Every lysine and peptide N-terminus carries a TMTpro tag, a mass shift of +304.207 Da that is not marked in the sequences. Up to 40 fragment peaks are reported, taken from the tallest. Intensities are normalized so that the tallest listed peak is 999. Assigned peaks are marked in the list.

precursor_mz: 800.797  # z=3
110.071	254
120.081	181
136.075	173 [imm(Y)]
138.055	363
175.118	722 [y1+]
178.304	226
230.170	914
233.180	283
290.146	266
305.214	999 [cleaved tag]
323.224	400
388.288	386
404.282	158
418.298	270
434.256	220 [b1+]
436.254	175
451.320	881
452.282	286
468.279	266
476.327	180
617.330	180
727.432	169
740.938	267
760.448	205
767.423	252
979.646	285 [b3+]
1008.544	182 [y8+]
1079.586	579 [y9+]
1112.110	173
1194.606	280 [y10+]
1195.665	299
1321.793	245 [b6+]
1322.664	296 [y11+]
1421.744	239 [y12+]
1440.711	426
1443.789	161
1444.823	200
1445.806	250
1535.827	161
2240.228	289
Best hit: EKIVQDASLTYQQLR - confident
Monoisotopic mass: 2399.3670 Da; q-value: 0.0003; Source protein: Envoplakin (Evpl, Q9D952); Location: 742-756; Measured neutral mass: 2399.369 Da

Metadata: The sample under study is from Mus musculus. Recorded for this sample: strain: C57BL/6J; genotype: wild type; mixed in run: ages 6, 15, 24 and 30 months. Proteins were subjected to digestion with trypsin. The peptides were measured on Orbitrap Fusion Lumos.